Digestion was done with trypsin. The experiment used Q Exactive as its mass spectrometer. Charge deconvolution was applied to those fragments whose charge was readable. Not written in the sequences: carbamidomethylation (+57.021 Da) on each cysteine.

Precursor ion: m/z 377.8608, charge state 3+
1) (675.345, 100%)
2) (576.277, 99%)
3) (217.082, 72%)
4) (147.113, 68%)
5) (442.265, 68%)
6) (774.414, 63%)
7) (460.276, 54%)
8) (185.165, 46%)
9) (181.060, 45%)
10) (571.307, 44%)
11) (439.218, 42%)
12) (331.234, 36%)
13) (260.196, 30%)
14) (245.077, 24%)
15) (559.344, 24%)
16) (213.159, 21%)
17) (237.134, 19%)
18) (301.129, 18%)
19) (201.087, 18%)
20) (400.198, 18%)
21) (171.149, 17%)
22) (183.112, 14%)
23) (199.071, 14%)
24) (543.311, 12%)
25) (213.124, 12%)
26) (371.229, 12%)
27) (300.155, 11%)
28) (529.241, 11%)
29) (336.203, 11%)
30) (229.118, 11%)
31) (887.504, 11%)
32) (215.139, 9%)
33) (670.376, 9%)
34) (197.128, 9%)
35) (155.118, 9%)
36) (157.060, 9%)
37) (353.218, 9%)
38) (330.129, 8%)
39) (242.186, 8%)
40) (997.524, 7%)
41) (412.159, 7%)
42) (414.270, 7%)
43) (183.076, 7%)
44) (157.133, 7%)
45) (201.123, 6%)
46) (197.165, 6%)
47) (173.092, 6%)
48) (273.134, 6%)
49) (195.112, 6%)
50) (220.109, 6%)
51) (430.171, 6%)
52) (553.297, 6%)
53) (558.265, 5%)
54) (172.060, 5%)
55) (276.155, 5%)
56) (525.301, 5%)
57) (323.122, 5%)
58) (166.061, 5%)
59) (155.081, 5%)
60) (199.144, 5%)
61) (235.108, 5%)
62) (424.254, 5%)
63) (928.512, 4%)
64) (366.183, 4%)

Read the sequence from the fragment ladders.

Neutral mass 1130.561 Da (precursor m/z 377.8608, 3+).

From a start of water plus a proton (19.018), the y ions read from the C-terminal end:
y1 147.113: +128.095 = K
y2 276.155: +129.042 = E
y3 439.218: +163.063 = Y
y4 576.277: +137.059 = H
y5 675.345: +99.068 = V
y6 774.414: +99.069 = V
y7 887.504: +113.090 = L/I
Delta (MH+ - last y): 244.06 = maybe D + E; order not shown

Together the steps give (244.06 Da)LVVHYEK, with each open stretch written as its mass. Read L as L or I.

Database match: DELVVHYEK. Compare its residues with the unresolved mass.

Gap 244.06 -> DE (244.070)
The peptide's calculated mass is 1130.561 Da.

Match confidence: high
Assignments: y(5) (675.345) | y(4) (576.277) | a(2) (217.082) | y(1) (147.113) | y(6) (774.414) | y(3) (439.218) | b(2) (245.077) | int VHY (400.198) | int VHYE (529.241) | int VVH (336.203) | y(7) (887.504) | int HYE-H2O (412.159) | int HYE (430.171) | y(4)-H2O (558.265) | y(2) (276.155)